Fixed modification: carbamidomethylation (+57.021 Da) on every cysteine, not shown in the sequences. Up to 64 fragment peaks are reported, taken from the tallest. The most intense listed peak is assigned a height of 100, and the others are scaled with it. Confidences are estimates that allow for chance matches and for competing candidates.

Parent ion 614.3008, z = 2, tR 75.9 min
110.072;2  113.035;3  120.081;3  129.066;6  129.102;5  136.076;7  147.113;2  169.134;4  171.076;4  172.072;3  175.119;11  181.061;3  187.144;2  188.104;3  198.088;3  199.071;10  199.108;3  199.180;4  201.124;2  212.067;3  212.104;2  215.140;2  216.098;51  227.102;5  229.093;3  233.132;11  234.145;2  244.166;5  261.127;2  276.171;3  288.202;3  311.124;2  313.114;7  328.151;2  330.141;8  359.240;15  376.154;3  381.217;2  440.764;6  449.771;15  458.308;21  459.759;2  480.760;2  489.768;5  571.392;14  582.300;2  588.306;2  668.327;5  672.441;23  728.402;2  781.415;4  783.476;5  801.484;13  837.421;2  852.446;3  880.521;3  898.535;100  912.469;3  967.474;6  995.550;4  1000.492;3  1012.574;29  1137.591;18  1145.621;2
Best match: M(ox)IDALGTEFSK
Confidence in the match: 90%
Modified residues: oxidation on M1
Calculated mass: 1226.5853 Da
Precursor mass error: +1.4 ppm
Cleavages seen: 7 of 10
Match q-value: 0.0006
Observed mass: 1226.587 Da
Peak identities:
- 120.08: imm F
- 129.10: y1-H2O
- 147.11: y1
- 233.13: a2
- 234.15: y2
- 261.13: b2
- 376.15: b3
- 381.22: y3
- 582.30: prec-CH4SO++
- 668.33: y6
- 781.42: y7
- 852.45: y8
- 967.47: y9

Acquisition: Protein digestion was performed with trypsin. Fragmentation was done with HCD.